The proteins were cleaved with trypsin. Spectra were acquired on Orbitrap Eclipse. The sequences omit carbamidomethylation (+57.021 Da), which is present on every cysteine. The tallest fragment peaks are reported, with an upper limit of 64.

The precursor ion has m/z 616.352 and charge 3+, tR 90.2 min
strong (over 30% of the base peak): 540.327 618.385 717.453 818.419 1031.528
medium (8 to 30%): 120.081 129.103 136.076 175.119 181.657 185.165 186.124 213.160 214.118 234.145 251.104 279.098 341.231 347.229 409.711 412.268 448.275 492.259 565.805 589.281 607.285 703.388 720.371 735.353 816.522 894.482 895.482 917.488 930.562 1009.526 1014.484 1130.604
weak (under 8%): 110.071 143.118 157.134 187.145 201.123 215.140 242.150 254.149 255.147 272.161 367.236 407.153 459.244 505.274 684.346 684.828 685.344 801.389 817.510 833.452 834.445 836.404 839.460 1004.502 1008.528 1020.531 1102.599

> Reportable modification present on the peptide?
No modification to report.

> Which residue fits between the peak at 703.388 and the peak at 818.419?
The step is 115.031; aspartate (D) has residue mass 115.027 and matches it.

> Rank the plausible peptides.
#1 RAIAQYDVNVVGLTLSK, probability 0.99

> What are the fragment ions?
y1-18 = 129.103; imm(Y) = 136.076; internal-VN-28 = 186.124; internal-LT-28 = 187.145; internal-LS = 201.123; internal-VN = 214.118; internal-LT = 215.140; y2 = 234.145; internal-YD-28 = 251.104; internal-GLT-18 = 254.149; internal-GLT = 272.161; internal-YD = 279.098; b3 = 341.231; y3 = 347.229; b7^2 = 409.711; b4 = 412.268; y4 = 448.275; b8^2 = 459.244; b5 = 540.327; b10^2 = 565.805; y6 = 618.385; b6 = 703.388; y7 = 717.453; b7-17 = 801.389; y8 = 816.522; b7 = 818.419; b8 = 917.488; y9 = 930.562; b9 = 1031.528; a10 = 1102.599; b10 = 1130.604

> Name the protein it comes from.
Cyclopropane mycolic acid synthase MmaA2 (mmaA2, Q79FX6), residues 81 to 97.

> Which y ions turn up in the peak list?
y2, y3, y4, y6, y7, y8 and y9.

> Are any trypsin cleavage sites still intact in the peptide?
The peptide has 1, after R1.

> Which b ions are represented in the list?
b3, b4, b5, b6, b7, b8, b9 and b10.